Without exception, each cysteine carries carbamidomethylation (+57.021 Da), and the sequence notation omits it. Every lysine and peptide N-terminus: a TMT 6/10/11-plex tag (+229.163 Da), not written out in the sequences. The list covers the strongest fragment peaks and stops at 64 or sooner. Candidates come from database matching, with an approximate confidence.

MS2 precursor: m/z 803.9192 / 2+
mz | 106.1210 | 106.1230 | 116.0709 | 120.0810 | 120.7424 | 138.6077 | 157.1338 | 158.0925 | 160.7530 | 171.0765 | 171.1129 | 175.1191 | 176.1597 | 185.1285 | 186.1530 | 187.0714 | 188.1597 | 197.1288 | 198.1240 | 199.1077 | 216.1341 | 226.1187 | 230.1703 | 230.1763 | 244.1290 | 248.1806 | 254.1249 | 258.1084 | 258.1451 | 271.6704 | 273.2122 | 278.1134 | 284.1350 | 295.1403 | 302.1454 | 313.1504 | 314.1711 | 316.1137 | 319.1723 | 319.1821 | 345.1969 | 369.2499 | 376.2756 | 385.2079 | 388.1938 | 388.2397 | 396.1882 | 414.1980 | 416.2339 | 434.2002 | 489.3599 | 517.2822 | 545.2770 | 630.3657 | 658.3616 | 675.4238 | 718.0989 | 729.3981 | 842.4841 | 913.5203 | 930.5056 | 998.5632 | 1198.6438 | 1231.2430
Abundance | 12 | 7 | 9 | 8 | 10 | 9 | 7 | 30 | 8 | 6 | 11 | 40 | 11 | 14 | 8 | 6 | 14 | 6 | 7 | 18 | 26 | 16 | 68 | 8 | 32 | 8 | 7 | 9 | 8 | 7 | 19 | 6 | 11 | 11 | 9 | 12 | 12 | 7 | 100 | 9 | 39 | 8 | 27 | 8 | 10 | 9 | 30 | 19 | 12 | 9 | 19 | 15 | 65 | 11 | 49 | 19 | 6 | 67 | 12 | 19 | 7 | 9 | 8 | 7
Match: DAELAIALM[+15.9949]DGSR, secure
Modifications: oxidation on M9; Chemical formula: C64[13C]4H116N17[15N]O24S; Monoisotopic mass: 1605.8235 Da; Error: +0.2 ppm; Cleavages seen: 10 of 12; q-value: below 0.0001; From protein: FI21236p1 (rump, Q9VHC7); Location: 609-621; Neutral mass: 1605.824 Da; Residues whose order the peaks leave open: L8-M9, G11-S12
Peaks accounted for:
mz,ion
319.1723,y3
230.1703,intact tag
729.3981,b5
545.2770,b3
658.3616,b4
175.1191,y1
345.1969,b1
158.0925,y1-NH3
913.5203,b7
517.2822,a3
185.1285,internal LA
416.2339,b2
314.1711,internal AEL
842.4841,b6
630.3657,a4
998.5632,y10-CH4SO
388.2397,a2
434.2002,y4
302.1454,y3-NH3
385.2079,internal AELA
1198.6438,y12-CH4SO
369.2499,internal LAIA
157.1338,internal LA-CO

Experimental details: organism=Drosophila melanogaster. Conditions of this sample: material: whole embryos; time: 3-5 h after egg laying (post-MZT); extract: iPOND streptavidin pull-down of EdU-labelled nascent chromatin; multiplexed conditions: EdU pulse and thymidine chase replicates. Enzyme: trypsin. The fragmentation method was HCD.